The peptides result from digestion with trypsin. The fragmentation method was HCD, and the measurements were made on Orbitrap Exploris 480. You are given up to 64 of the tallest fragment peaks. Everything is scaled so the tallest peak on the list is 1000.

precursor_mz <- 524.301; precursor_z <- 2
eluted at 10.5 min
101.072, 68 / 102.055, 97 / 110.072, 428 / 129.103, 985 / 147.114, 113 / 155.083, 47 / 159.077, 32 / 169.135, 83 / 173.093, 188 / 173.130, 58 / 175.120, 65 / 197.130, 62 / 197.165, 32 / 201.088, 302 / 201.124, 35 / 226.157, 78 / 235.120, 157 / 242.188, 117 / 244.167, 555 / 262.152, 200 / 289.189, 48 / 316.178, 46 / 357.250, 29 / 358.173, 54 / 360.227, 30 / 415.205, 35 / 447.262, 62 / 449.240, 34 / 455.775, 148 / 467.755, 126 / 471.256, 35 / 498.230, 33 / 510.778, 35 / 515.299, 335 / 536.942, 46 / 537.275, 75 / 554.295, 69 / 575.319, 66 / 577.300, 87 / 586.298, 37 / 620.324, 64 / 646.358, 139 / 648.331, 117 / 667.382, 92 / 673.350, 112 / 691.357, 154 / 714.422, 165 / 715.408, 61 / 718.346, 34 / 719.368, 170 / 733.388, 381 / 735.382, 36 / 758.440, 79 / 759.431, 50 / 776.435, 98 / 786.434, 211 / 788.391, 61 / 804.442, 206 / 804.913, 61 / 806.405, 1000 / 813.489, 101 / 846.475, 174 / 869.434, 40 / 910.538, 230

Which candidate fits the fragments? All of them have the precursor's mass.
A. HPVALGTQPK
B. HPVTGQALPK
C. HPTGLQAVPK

B, peptide HPVTGQALPK. The number of matched b and y ions is 9 for A, 11 for B and 7 for C.

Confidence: firm
Fragment ions: 101.072 Imm-Q, 110.072 Imm-H, 129.103 y1-H2O, 147.114 y1, 226.157 y2-H2O, 235.120 b2, 244.167 y2, 316.178 b3-H2O, 357.250 y3, 358.173 internal-TGQA, 447.262 y9-NH3++, 455.775 y9++, 515.299 p-H2O++, 554.295 internal-PVTGQA, 620.324 b6, 673.350 b7-H2O, 691.357 b7, 714.422 y7, 786.434 b8-H2O, 804.442 b8, 813.489 y8, 910.538 y9